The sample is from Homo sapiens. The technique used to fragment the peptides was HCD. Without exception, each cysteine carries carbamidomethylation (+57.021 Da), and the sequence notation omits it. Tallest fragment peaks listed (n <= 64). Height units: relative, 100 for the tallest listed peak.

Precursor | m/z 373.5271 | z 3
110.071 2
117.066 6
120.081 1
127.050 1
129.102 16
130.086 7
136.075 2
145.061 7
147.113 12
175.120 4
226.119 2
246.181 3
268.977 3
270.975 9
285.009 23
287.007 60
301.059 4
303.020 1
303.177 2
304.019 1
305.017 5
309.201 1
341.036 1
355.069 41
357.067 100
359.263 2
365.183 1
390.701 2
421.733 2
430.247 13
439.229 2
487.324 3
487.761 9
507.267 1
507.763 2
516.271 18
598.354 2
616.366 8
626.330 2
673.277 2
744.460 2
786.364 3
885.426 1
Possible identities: {"SGDDKEQLVK": "confident, 99%"}
Mods: none; Formula: C46H79N13O19; Calculated mass: 1117.5615 Da; Precursor error: -1.8 ppm; Matched intensity: 29%; Bonds covered: 9 of 9; Protein: Kunitz-type protease inhibitor 2 (SPINT2, O43291); Location: 238-247; Observed mass: 1117.559 Da
Assignments: 117.066 -> a2; 127.050 -> b2-H2O; 129.102 -> y1-H2O; 130.086 -> y1-NH3; 145.061 -> b2; 147.113 -> y1; 246.181 -> y2; 359.263 -> y3; 421.733 -> y7-NH3++; 430.247 -> y7++; 487.324 -> y4; 487.761 -> y8++; 507.267 -> y9-H2O++; 507.763 -> y9-NH3++; 516.271 -> y9++; 598.354 -> y5-H2O; 616.366 -> y5; 744.460 -> y6